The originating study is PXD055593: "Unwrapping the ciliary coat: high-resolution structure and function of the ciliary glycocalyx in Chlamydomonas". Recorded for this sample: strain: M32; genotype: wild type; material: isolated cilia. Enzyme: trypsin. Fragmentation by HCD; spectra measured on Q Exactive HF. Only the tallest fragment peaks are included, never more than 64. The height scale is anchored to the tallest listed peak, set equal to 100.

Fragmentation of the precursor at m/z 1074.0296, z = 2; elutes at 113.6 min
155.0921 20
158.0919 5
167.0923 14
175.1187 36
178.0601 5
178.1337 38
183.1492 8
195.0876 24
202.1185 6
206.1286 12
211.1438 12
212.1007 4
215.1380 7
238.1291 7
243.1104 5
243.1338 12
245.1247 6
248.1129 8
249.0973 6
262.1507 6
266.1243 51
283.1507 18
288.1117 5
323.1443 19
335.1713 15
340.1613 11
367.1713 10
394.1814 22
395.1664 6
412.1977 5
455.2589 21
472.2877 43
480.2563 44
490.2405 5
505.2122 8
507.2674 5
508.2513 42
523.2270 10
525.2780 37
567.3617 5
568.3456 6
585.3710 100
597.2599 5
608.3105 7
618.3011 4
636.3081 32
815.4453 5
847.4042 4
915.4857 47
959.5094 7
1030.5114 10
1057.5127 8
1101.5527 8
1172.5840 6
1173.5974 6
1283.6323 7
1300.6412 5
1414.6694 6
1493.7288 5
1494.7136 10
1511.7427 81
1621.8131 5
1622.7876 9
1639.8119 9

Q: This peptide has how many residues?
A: Its length is 21 residues.

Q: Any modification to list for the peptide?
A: No.

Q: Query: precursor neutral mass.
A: 2146.045 Da, calculated as (m/z − 1.00728) × 2.

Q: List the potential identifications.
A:
- LEAGHQPNQAADTGGDIPLSR (prob. 0.99)

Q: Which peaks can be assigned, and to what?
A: 158.0919 -> y1-NH3, 167.0923 -> internal-GH-CO, 175.1187 -> y1, 183.1492 -> internal-IP-CO, 195.0876 -> internal-GH, 211.1438 -> internal-IP, 212.1007 -> internal-PN, 215.1380 -> a2, 238.1291 -> internal-HQ-CO, 243.1104 -> internal-NQ, 243.1338 -> b2, 245.1247 -> y2-NH3, 262.1507 -> y2, 266.1243 -> internal-HQ, 323.1443 -> internal-GHQ, 340.1613 -> internal-QPN, 394.1814 -> internal-AGHQ, 395.1664 -> internal-EAGH, 455.2589 -> y4-NH3, 472.2877 -> y4, 480.2563 -> a5, 490.2405 -> b5-H2O, 508.2513 -> b5, 567.3617 -> y5-H2O, 568.3456 -> y5-NH3, 585.3710 -> y5, 597.2599 -> internal-PNQAAD, 608.3105 -> a6, 618.3011 -> b6-H2O, 636.3081 -> b6, 847.4042 -> b8, 915.4857 -> y9, 1030.5114 -> y10, 1101.5527 -> y11, 1172.5840 -> y12, 1173.5974 -> y12 isotope, 1283.6323 -> y13-NH3, 1300.6412 -> y13, 1493.7288 -> y15-H2O, 1494.7136 -> y15-NH3, 1511.7427 -> y15, 1622.7876 -> y16-NH3, 1639.8119 -> y16